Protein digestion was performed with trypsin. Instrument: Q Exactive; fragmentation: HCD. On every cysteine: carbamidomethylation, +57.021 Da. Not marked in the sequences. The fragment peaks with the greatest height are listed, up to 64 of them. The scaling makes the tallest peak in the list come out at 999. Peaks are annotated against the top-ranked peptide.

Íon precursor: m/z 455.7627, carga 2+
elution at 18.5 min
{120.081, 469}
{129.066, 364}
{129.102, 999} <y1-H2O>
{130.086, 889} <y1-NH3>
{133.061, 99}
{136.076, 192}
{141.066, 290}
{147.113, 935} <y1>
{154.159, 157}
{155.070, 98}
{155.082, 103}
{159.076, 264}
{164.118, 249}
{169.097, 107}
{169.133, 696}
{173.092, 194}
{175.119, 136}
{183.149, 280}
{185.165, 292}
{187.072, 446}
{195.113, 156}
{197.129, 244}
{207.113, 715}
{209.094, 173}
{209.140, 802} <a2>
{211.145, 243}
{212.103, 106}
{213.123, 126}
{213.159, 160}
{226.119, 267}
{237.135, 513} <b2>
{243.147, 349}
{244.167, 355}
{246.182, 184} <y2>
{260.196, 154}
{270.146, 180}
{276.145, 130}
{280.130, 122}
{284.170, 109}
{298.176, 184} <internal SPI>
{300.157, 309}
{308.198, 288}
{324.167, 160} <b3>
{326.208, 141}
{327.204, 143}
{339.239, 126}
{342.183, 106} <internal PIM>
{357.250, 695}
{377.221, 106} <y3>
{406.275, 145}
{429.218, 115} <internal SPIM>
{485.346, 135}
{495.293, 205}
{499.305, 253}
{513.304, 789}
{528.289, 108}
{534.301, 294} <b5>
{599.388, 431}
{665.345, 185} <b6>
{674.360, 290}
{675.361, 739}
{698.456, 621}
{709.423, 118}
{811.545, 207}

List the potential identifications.
HVSPIMVK
Posterior probability: 0.95

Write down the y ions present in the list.
y1, y2 and y3.